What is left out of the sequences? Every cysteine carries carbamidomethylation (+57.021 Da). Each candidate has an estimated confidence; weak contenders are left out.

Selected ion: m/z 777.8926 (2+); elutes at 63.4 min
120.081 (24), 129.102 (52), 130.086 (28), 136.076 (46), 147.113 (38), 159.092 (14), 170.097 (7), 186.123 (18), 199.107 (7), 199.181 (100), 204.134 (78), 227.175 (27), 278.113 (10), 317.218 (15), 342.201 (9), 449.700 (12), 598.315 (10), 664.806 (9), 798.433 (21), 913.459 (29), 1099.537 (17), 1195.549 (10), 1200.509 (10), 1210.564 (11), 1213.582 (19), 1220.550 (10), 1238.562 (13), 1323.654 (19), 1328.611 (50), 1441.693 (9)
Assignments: no assignments
Putative peptide: unidentified
Neutral mass: 1553.771 Da

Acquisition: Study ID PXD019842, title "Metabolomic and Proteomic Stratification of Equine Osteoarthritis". The sample was obtained from Equus caballus. Cleavage enzyme: trypsin. The measurements were made on Q Exactive.